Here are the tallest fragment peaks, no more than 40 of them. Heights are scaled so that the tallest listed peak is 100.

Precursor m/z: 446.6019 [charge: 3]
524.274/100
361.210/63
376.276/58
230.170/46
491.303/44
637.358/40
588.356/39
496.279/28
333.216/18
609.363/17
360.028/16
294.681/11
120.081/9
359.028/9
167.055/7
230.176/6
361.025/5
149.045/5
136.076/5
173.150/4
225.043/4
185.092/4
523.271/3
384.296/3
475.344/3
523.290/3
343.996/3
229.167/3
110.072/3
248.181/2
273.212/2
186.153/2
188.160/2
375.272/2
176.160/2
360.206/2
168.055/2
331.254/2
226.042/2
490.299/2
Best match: [+229.1629]-MYLLPDK[+229.1629], probability 98%
Mods: a TMT 6/10/11-plex tag on the N-terminus and a TMT 6/10/11-plex tag on K7
Elemental formula: C57[13C]8H106N10[15N]2O15S
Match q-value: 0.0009
Protein's organism: Homo sapiens
Ion assignments: b(2) 524.274 | b(1) 361.210 | y(1) 376.276 | whole tag 230.170 | y(2) 491.303 | b(3) 637.358 | y(3) 588.356 | a(2) 496.279 | a(1) 333.216 | a(3) 609.363 | y(3)++ 294.681 | imm Y 136.076

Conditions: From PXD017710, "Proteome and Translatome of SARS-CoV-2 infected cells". Source species: Homo sapiens. Sample conditions: run type: fraction series; material: cells; fraction: 6. Cleaved with trypsin. The mass spectrometer used was Q Exactive HF, with HCD as the fragmentation method.